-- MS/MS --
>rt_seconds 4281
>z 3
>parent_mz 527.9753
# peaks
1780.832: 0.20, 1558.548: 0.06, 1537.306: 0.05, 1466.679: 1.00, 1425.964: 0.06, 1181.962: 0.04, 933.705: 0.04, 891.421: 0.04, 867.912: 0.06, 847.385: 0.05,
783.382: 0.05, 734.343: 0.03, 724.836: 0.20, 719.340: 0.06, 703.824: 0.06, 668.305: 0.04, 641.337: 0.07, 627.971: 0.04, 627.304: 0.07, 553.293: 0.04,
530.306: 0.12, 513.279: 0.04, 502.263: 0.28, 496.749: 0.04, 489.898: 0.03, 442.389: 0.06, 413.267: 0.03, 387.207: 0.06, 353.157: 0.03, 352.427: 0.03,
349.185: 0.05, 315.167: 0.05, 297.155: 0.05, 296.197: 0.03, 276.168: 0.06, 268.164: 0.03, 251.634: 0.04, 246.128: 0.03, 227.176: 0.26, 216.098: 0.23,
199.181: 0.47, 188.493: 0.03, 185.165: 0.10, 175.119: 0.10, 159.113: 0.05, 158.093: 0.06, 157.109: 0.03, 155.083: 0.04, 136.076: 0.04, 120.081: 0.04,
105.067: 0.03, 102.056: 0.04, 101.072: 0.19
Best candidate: LLC[+57.0215]IPGISIIPETR (0.90)
Modifications: carbamidomethylation on C3
Elemental formula: C71H124N18O20S
Monoisotopic mass: 1580.8960 Da
Share of listed intensity explained: 28%
Cleavages seen: 5 of 13
Measured neutral mass: 1580.904 Da
Residues the ladder does not order: I4-I10, P11-E12
Peak labels:
- 102.056: immonium E
- 157.109: y1-H2O
- 158.093: y1-NH3
- 175.119: y1
- 199.181: a2
- 227.176: b2
- 251.634: y4 2+
- 268.164: internal IPG
- 276.168: y2
- 387.207: b3
- 502.263: y4

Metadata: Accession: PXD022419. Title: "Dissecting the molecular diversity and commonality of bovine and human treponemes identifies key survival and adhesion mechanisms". Sample details: material: cell pellet. enzyme=trypsin. Run on Q Exactive.